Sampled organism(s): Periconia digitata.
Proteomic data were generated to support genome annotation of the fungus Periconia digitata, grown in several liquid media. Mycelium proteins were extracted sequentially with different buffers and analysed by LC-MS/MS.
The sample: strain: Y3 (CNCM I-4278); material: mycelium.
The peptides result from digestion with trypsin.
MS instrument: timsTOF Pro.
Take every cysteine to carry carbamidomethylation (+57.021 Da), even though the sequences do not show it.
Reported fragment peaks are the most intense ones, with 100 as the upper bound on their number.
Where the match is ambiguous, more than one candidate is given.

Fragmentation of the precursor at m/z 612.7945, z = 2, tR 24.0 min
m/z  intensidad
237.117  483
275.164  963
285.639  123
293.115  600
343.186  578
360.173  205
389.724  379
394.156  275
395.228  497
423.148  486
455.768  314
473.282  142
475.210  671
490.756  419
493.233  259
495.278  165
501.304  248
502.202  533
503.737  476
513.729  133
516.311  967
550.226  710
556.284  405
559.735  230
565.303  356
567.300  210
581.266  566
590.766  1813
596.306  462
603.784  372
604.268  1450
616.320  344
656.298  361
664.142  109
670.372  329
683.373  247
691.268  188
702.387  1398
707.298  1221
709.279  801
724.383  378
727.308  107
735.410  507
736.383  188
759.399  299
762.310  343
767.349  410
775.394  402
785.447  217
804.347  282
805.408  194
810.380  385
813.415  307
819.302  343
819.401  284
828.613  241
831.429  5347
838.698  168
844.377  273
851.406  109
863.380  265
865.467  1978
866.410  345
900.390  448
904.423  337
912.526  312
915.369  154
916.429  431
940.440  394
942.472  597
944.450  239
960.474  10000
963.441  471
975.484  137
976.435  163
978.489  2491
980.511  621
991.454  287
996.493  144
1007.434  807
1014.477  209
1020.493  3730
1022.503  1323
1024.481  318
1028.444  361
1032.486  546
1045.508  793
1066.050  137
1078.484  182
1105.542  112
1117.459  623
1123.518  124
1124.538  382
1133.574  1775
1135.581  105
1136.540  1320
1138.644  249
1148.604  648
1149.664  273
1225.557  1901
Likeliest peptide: TYEEWIQGAK (99%)
Molecular formula: C56H81N13O18
Calculated mass: 1223.5823 Da
Cleavages seen: 6 of 9
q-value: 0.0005
Species: Periconia digitata
Fragment assignments: 516.311 y5, 702.387 y6, 831.429 y7, 960.474 y8, 394.156 b3, 709.279 b5, 1007.434 b8, 1078.484 b9, 343.186 y6-NH3++, 813.415 y7-H2O, 942.472 y8-H2O, 691.268 b5-H2O, 804.347 b6-H2O, 603.784 prec-H2O++